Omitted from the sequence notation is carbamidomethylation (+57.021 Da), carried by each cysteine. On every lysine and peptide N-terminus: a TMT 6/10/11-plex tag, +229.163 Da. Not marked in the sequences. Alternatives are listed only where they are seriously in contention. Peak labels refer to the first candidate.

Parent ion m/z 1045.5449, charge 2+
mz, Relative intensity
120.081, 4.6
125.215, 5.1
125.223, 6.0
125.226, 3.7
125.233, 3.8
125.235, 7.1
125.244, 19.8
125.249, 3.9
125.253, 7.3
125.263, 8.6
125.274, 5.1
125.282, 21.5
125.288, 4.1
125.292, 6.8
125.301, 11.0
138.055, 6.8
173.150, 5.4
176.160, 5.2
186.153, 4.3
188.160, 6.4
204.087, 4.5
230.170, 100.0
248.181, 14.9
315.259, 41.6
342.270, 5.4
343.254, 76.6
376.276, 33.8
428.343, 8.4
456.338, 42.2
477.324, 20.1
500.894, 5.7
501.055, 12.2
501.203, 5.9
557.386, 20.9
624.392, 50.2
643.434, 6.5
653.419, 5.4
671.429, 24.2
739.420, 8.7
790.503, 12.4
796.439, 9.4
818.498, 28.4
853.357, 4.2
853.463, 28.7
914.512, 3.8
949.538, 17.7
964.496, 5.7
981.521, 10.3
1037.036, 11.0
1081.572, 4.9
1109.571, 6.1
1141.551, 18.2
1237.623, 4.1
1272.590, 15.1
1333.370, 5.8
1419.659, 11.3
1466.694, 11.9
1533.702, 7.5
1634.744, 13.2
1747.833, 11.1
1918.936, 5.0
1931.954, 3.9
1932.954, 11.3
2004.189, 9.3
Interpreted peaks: 376.276 -> y1 +K, 477.324 -> y2 +T, 624.392 -> y3 +F, 739.420 -> y4 +D, 796.439 -> y5 +G, 853.463 -> y6 +G, 981.521 -> y7 +Q, 1141.551 -> y8 +C, 1272.590 -> y9 +M, 1419.659 -> y10 +F, 1533.702 -> y11 +N, 1634.744 -> y12 +T, 1747.833 -> y13 +I, 343.254 -> b1 +I, 456.338 -> b2 +I, 557.386 -> b3 +T, 671.429 -> b4 +N, 818.498 -> b5 +F, 949.538 -> b6 +M, 1109.571 -> b7 +C, 1237.623 -> b8 +Q, 1466.694 -> b11 +GGD, 964.496 -> y7-NH3, 653.419 -> b4-H2O, 315.259 -> a1, 428.343 -> a2, 643.434 -> a4, 790.503 -> a5, 1081.572 -> a7, 1037.036 -> precursor-NH3++, 120.081 -> Imm-F, 230.170 -> cleaved tag
Likeliest peptide: IITNFMCQGGDFTK, probability 99%
Mass error: +0.5 ppm
Matched intensity: 74%
Protein match: Peptidyl-prolyl cis-trans isomerase (LOC115531931, A0A8C4ZXA3)
Position in protein: 56-69

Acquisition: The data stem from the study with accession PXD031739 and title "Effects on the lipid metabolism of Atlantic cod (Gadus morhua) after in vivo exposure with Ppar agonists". organism=Gadus morhua. The sample: material: liver. Digestion was done with trypsin. Peptides were fragmented with HCD and the spectra were recorded on Q Exactive.